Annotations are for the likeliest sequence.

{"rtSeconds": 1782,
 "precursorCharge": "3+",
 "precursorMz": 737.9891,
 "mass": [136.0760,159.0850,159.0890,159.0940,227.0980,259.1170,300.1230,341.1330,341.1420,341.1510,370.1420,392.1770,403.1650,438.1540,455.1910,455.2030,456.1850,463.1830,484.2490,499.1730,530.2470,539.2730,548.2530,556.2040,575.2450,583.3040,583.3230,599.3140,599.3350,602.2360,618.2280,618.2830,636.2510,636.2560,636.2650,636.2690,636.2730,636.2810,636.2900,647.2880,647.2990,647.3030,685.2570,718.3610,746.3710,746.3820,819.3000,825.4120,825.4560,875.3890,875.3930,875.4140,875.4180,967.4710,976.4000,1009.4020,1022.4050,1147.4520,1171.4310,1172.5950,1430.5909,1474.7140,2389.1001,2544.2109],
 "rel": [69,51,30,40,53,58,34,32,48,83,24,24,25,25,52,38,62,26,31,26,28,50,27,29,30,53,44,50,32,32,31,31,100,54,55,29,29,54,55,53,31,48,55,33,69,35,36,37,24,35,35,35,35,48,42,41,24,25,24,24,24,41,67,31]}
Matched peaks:
| m/z | ion |
|---|---|
| 136.0760 | immonium Y |
| 746.3710 | b7 |
| 636.2650 | y5 |
| 647.3030 | b6 |
| 159.0940 | immonium W |
| 875.4140 | b8 |
| 463.1830 | b4 |
Proposed peptide: YPSDIAVEWESNGQPENNY, 0.90
PTMs: none
Chemical formula: C97H134N24O36
Precursor error: +2.8 ppm
Backbone bonds with an ion: 5 of 18
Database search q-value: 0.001

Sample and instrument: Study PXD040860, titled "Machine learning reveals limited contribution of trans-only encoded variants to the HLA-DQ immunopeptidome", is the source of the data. The origin of the sample is Homo sapiens. Sample details: run type: fraction series; strain: IHW09031; material: HLA-homozygous B lymphoblastoid cells; medium: RPMI with 15% fetal bovine serum and sodium pyruvate; extract: HLA-DQ-bound peptides (SPVL3 antibody affinity eluate); fraction: RP-HPLC fraction 22. The spectra come from peptides that were not subjected to protease digestion. Recorded on TripleTOF 5600.